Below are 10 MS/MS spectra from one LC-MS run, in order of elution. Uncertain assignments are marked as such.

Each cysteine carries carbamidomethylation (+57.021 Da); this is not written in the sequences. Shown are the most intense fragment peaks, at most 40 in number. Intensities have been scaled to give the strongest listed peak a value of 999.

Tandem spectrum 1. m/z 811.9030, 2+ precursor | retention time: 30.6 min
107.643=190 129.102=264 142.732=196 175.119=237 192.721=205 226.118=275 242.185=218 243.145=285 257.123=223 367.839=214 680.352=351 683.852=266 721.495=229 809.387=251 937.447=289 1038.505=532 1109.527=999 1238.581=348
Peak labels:
1109.527: y9
1038.505: y8
680.352: y5
1238.581: y10
937.447: y7
243.145: internal NK
683.852: y11++
809.387: y6
175.119: y1
257.123: b3
Assignment: AANKEATQEAFMK(fo)R [0.85]

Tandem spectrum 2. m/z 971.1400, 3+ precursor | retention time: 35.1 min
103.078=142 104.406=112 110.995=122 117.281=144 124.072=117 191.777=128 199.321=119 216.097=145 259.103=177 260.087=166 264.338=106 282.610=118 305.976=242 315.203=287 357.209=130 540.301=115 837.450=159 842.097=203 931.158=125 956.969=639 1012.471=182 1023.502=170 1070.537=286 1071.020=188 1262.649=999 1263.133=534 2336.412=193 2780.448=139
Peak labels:
1262.649: y24++
956.969: y18++
315.203: y3
1070.537: y20++
1023.502: y10
260.087: b3
837.450: y8
216.097: internal SQ
Assignment: GDSQPSTVVQPLSHPSRN(deam)GEPEAPQPAK [0.85]

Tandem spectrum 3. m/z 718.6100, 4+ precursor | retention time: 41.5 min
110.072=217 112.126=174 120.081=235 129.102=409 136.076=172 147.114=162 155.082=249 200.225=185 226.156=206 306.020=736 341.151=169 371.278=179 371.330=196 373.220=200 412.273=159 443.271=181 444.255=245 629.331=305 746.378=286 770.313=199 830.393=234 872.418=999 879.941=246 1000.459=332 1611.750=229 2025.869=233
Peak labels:
872.418: y9
629.331: y6
155.082: b2
879.941: b16++
444.255: y4
830.393: b15++
373.220: y3
136.076: imm. Y
Assignment: (+26)-AGIPKEEVKEAYM(ox)GNVLQGGEGQAPTR [0.30]

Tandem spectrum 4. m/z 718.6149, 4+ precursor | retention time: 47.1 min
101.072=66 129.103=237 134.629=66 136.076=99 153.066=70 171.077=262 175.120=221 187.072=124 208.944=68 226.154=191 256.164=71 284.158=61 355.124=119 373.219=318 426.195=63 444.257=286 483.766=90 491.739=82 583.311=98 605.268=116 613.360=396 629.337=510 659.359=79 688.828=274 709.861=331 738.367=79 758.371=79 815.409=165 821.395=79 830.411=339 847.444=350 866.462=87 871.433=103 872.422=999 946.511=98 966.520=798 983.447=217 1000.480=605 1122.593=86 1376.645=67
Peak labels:
872.422: y9
1000.480: y10
629.337: y6
830.411: b15++
373.219: y3
444.257: y4
171.077: b2
175.120: y1
983.447: y10-NH3
226.154: internal PK
815.409: y8
187.072: internal GE
871.433: b16-NH3++
136.076: imm. Y
583.311: internal PKEEV
866.462: b8
491.739: y10-H2O++
821.395: b15-H2O++
758.371: y7
256.164: a3
153.066: b2-H2O
101.072: imm. Q
284.158: b3
Assignment: (ac)-AGIPKEEVKEAYMGNVLQGGEGQAPTR [0.35]

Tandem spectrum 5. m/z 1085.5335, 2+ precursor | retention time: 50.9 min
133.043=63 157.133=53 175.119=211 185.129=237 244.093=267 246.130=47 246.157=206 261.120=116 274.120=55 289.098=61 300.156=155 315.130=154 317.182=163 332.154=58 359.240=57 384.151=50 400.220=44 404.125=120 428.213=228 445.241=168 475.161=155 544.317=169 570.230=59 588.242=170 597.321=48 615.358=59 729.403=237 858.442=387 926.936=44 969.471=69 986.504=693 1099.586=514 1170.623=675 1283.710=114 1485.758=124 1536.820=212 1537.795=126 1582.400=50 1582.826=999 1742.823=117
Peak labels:
1582.826: y15
986.504: y9
1170.623: y11
1099.586: y10
858.442: y8
244.093: internal DQ
185.129: b2
729.403: y7
428.213: b4
175.119: y1
246.157: y2
588.242: b5
544.317: y5
300.156: b3
475.161: internal ADQC
315.130: internal ADQ
1485.758: y14
404.125: internal DQC
1283.710: y12
969.471: y9-NH3
133.043: imm. C(cam)
289.098: internal QC
570.230: b5-H2O
615.358: y6
359.240: y3
157.133: a2
597.321: internal PS(fo)SLAI
400.220: a4
Assignment: IADQCPS(fo)SLAIQENANALAR [0.45]; IADQCPSS(fo)LAIQENANALAR [0.45]
Too few site-determining ions to place the modification firmly.

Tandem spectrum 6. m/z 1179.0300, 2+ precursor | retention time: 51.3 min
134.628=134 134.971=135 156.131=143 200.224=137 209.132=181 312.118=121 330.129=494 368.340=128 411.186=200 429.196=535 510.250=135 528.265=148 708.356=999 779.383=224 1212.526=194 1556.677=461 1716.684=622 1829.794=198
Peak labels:
708.356: y5
429.196: b4
330.129: b3
1556.677: y14
779.383: y6
411.186: b4-H2O
1829.794: y16
528.265: b5
510.250: b5-H2O
312.118: b3-H2O
Assignment: EAEVVLCGGTESMSQAPYCVR(me) [0.35]

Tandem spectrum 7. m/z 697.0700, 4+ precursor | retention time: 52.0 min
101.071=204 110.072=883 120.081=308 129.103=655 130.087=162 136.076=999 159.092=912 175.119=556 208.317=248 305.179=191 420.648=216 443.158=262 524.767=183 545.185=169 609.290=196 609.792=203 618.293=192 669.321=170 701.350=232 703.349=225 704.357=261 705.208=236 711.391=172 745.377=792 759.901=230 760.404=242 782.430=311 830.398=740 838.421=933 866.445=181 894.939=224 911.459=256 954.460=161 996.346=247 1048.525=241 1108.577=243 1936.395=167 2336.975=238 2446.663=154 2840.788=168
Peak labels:
136.076: imm. Y
838.421: y14++
159.092: imm. W
110.072: imm. H
745.377: y13++
175.119: y1
782.430: y7
911.459: y8
996.346: b7
1048.525: y9
705.208: b5
701.350: y12-NH3++
101.071: imm. Q
524.767: y9++
711.391: y6
545.185: b4
Assignment: M(ox)MHECYQIWAQLEHEAGTQLHR with an M+1 precursor [0.50]; MM(ox)HECYQIWAQLEHEAGTQLHR with an M+1 precursor [0.40]
Too few site-determining ions to place the modification firmly.

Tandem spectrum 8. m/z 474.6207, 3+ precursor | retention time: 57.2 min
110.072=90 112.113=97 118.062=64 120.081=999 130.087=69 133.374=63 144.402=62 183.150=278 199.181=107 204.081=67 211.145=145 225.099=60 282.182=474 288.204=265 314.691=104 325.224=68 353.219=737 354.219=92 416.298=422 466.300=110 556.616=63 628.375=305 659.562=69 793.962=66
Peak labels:
353.219: b4
282.182: b3
416.298: y3
628.375: y5
183.150: a2
211.145: b2
466.300: b5
314.691: y5++
112.113: a1
130.087: y1-NH3
325.224: a4
Assignment: (+26)-IAAAILNTPDLRK [0.90]

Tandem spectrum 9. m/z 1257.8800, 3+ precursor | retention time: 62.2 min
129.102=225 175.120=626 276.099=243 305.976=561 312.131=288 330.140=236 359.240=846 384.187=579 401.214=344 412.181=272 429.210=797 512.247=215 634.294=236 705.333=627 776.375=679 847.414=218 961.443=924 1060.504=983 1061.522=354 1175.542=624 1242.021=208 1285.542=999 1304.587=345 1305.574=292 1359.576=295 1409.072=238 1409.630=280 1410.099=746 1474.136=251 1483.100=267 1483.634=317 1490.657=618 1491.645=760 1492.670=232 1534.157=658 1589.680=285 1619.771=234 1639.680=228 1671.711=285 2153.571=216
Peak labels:
1060.504: y10
961.443: y9
359.240: y3
429.210: b5
776.375: y7
705.333: y6
175.120: y1
1175.542: y11
1490.657: y13
1304.587: y12
401.214: a5
312.131: b4-H2O
412.181: b5-NH3
634.294: y5
330.140: b4
1639.680: b30-NH3++
847.414: y8
Assignment: AGSNVMQTFTFSASEDNM(ox)ESKWEDVNAAACDLAR with an M+3 precursor [0.50]; AGSNVM(ox)QTFTFSASEDNMESKWEDVNAAACDLAR with an M+3 precursor [0.20]; AGSNVMQTFTFSASEDN(deam)M(ox)ESKWEDVNAAACDLAR with an M+2 precursor [0.15]

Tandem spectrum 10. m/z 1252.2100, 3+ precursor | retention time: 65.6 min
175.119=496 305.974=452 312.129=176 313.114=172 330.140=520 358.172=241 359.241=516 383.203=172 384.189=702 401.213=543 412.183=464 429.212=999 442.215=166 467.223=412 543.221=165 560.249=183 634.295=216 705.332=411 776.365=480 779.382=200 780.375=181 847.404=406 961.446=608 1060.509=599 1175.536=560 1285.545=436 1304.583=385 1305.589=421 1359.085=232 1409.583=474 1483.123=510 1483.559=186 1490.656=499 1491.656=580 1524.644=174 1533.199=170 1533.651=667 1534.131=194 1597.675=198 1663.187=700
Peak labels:
429.212: b5
1663.187: y29++
1533.651: y27++
961.446: y9
1060.509: y10
1491.656: y13 isotope
1175.536: y11
401.213: a5
330.140: b4
359.241: y3
1483.123: y26++
1490.656: y13
175.119: y1
776.365: y7
1409.583: y25++
412.183: b5-NH3
1285.545: y23++
1305.589: y12 isotope
705.332: y6
847.404: y8
1304.583: y12
358.172: internal GSNV
1359.085: y24++
634.295: y5
1597.675: y28++
560.249: b6
312.129: b4-H2O
1524.644: y27-H2O++
313.114: b4-NH3
543.221: b6-NH3
Assignment: AGSNVMQTFTFSASEDN(deam)MESKWEDVNAAACDLAR with an M+1 precursor [0.90]

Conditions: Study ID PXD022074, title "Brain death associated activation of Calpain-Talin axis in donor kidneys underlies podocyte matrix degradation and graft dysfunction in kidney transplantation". Source organism: Homo sapiens. Experimental condition: run type: fraction series; material: kidney cortex biopsy, pooled; fraction: gel slice 15. Enzymatic digestion was performed using trypsin. For these measurements the instrument was Q Exactive HF.